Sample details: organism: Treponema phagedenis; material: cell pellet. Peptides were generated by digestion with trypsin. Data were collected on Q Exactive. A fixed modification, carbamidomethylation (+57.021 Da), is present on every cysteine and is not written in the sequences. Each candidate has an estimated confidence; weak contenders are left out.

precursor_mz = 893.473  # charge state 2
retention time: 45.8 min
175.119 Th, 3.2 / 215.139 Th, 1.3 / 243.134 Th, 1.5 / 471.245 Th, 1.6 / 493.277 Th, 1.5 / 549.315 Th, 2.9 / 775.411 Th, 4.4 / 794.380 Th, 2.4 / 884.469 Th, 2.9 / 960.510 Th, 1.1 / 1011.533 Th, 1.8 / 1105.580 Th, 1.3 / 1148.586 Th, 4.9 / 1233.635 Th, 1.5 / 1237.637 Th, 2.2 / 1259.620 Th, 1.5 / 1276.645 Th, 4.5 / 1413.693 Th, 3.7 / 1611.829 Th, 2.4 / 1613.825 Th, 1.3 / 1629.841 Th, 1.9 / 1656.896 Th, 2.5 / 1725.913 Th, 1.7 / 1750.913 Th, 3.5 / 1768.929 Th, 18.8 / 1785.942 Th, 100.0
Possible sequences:
#1 EILHQSFRPEFLNR - highly likely, 90%
Modified residues: none | Theoretical neutral mass: 1784.9322 Da | Matched intensity: 79% | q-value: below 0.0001 | Source protein: Chaperone protein ClpB (clpB, A0AAE6ITN5) | Residues: 744-757 | Observed mass: 1784.931 Da | Residues the ladder does not order: L3-H4, Q5-R8, P9-E10, F11-N13
Peak assignments:
  175.119 y1
  549.315 y4
  775.411 y6
  1656.896 y13
  243.134 b2
  493.277 b4
  1011.533 b8
  1237.637 b10
  1611.829 b13
  1148.586 y9-NH3
  1276.645 y10-NH3
  1413.693 y11-NH3
  215.139 a2
  884.469 prec-H2O^2+
  1785.942 prec